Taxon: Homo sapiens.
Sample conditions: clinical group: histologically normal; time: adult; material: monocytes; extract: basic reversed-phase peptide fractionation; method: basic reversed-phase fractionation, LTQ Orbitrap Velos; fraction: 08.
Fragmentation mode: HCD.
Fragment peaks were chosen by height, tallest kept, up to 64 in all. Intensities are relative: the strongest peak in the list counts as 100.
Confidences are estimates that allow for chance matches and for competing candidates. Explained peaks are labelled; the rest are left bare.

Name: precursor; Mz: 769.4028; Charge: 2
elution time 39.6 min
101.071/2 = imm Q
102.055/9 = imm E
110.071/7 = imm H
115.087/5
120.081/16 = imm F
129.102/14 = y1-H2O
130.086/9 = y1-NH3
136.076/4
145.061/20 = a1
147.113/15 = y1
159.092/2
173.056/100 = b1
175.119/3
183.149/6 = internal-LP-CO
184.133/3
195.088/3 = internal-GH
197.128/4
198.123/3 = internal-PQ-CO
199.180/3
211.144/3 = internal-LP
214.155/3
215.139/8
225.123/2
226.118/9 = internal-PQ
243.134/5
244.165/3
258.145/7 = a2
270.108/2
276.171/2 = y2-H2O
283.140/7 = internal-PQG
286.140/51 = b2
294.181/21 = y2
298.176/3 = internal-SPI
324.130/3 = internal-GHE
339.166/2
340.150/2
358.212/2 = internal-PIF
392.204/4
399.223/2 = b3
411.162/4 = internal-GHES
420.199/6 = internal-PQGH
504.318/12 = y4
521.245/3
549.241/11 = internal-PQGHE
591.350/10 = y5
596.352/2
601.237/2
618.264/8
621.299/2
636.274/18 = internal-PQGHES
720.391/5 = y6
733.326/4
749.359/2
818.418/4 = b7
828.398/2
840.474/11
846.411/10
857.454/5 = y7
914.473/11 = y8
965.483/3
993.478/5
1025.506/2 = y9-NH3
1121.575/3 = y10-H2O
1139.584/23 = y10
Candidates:
* [+43.0058]-EILPQGHESPIFK, 0.99
Modifications: carbamylation on the N-terminus; Calculated mass: 1536.7936 Da; Precursor error: -1.7 ppm; Backbone bonds with an ion: 10 of 12; Observed mass: 1536.791 Da; Stretches of unproven order: P4-Q5, P10-I11